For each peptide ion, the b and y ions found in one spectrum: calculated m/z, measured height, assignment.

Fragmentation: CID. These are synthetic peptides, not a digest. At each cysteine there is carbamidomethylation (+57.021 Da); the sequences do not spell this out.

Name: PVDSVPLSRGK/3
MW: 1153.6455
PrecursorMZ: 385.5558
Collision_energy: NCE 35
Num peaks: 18
147.113 2 y1
197.128 11 b2
224.137 1 y4++
312.155 18 b3
329.206 100 y6++
360.235 2 y3
378.740 7 y7++
399.187 14 b4
422.256 10 y8++
447.267 26 y4
476.267 2 b9++
479.769 92 y9++
498.256 18 b5
504.777 2 b10++
529.304 36 y10++
560.352 14 y5
595.309 3 b6
657.404 35 y6

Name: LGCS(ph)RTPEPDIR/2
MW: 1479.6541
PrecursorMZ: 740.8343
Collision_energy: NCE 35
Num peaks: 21
288.203 100 y2
492.267 7 y8++
498.142 1 b4
500.283 23 y4
539.723 9 b9++
575.766 2 y9++
597.236 2 b10++
629.325 2 y5
653.779 3 b11++
654.243 5 b5
655.782 8 y10++
684.292 34 y11++
726.378 12 y6
755.291 4 b6
827.426 4 y7
852.343 1 b7
981.386 18 b8
983.527 3 y8
1078.439 1 b9
1193.466 44 b10
1306.550 3 b11

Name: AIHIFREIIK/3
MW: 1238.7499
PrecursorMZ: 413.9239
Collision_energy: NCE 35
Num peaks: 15
130.602 1 y2++
147.113 2 y1
185.128 3 b2
251.665 2 y4++
322.187 4 b3
369.724 2 b6++
403.250 3 y6++
434.245 2 b7++
435.271 1 b4
459.792 12 y7++
490.787 9 b8++
528.322 100 y8++
547.329 6 b9++
584.864 2 y9++
805.493 2 y6

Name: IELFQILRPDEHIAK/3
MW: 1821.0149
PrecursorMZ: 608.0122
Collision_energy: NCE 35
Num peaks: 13
243.134 14 b2
356.218 2 b3
483.262 7 y8++
507.311 4 b8++
539.804 3 y9++
596.346 5 y10++
597.336 2 y5
660.375 7 y11++
733.909 19 y12++
790.451 100 y13++
809.415 7 y7
854.973 13 y14++
857.513 1 b7

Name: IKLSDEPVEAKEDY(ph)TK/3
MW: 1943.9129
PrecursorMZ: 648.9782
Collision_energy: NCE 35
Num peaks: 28
242.186 7 b2
355.270 4 b3
432.181 2 y6++
467.700 11 y7++
491.190 5 y3
532.221 2 y8++
557.329 11 b5
581.755 1 y9++
605.838 8 b11++
606.217 4 y4
630.281 15 y10++
686.372 25 b6
694.803 7 y11++
727.872 4 b13++
735.260 4 y5
752.316 8 y12++
795.832 39 y13++
849.387 1 b14++
852.374 100 y14++
863.355 2 y6
882.493 2 b8
899.911 2 b15++
916.422 3 y15++
934.392 3 y7
1011.536 5 b9
1063.434 2 y8
1082.573 3 b10
1259.556 4 y10